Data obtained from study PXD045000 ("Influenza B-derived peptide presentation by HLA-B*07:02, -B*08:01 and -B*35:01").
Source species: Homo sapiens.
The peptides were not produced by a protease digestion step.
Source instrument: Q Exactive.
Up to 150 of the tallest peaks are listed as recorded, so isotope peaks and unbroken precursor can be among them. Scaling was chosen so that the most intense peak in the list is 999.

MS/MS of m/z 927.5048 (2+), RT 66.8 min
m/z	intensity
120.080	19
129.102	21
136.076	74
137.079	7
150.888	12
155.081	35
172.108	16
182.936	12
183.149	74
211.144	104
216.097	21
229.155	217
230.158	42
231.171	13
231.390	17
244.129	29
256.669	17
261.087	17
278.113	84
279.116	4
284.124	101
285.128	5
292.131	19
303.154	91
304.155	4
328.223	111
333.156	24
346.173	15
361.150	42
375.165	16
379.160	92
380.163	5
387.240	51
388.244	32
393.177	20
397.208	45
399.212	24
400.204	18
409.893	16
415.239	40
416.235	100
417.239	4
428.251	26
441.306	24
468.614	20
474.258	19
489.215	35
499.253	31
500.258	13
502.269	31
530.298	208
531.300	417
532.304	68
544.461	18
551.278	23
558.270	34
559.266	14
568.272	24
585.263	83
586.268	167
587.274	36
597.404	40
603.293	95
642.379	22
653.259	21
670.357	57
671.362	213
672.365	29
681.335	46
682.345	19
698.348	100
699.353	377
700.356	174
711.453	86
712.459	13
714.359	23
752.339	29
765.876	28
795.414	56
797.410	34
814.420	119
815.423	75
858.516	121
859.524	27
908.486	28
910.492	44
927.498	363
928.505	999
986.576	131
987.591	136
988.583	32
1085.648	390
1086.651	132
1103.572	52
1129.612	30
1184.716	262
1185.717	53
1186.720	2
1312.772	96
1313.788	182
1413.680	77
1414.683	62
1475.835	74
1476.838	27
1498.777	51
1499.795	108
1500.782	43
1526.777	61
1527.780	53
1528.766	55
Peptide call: YNTYQVVQFNRLPLV (fairly high, 90%)
Monoisotopic mass: 1852.9836 Da
Precursor error: +6.2 ppm
Share of listed intensity explained: 39%
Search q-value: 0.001
From protein: Ragulator complex protein LAMTOR3 (LAMTOR3, Q9UHA4)
Protein positions: 75-89
Order taken from the database: Y1-N2, L14-V15
Fragment annotation: 120.080 = immonium F | 136.076 = immonium Y | 137.079 = immonium Y 13C | 231.171 = y2 | 261.087 = b2-NH3 | 278.113 = b2 | 279.116 = b2 13C | 328.223 = y3 | 361.150 = b3-H2O | 375.165 = internal TYQ-H2O | 379.160 = b3 | 380.163 = b3 13C | 393.177 = internal TYQ | 441.306 = y4 | 531.300 = internal FNRL | 532.304 = internal FNRL 13C | 597.404 = y5 | 653.259 = b5-NH3 | 698.348 = b11-H2O 2+ | 711.453 = y6 | 712.459 = y6 13C | 858.516 = y7 | 859.524 = y7 13C | 927.498 = precursor 2+ | 986.576 = y8 | 1085.648 = y9 | 1086.651 = y9 13C | 1184.716 = y10 | 1185.717 = y10 13C | 1186.720 = y10 13C2 | 1312.772 = y11 | 1413.680 = b11 | 1414.683 = b11 13C | 1475.835 = y12 | 1476.838 = y12 13C | 1498.777 = a12 | 1526.777 = b12 | 1527.780 = b12 13C